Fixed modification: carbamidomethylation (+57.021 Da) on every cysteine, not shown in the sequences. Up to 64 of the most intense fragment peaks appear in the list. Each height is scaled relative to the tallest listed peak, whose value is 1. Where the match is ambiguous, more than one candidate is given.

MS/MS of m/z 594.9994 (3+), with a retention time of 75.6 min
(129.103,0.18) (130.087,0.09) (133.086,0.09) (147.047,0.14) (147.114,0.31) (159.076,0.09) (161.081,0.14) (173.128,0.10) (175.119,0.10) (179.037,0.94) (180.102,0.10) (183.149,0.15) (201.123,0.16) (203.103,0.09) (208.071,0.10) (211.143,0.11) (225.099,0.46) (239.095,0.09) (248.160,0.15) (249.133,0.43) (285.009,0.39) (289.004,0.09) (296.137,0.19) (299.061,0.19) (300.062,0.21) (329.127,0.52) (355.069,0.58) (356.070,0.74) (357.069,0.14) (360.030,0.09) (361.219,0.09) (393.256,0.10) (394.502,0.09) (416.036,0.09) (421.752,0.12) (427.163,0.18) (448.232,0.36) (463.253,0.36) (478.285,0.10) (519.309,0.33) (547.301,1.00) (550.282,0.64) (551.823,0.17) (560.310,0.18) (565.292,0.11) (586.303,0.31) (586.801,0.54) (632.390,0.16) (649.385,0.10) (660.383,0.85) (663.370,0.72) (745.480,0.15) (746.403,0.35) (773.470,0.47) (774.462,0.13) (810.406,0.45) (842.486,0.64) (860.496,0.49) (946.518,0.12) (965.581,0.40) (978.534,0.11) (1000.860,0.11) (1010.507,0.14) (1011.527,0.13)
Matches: {"RYQVLLSLM[+15.9949]LSSQTK": 0.99}
Modifications: oxidation on M9 | Elemental formula: C78H135N21O24S | Matched intensity: 47% | Bonds covered: 11 of 14 | From protein: Endonuclease III-like protein 1 (NTHL1, P78549) | Location: 121-135 | Protein's organism: Homo sapiens | Precursor neutral mass: 1781.976 Da
Assignments:
129.10  y1-H2O
130.09  y1-NH3
147.11  y1
173.13  internal LS-CO
180.10  y3-NH3^2
201.12  internal LS
248.16  y2
421.75  b7-H2O^2
448.23  b3
463.25  y4
519.31  a4
547.30  b4
550.28  y5
632.39  a5
660.38  b5
663.37  y6
746.40  y7-CH4SO
773.47  b6
810.41  y7
842.49  b7-H2O
860.50  b7
946.52  y9-CH4SO

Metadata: The sample was prepared from Homo sapiens. The peptides come from proteins digested with trypsin. Fragmentation by HCD.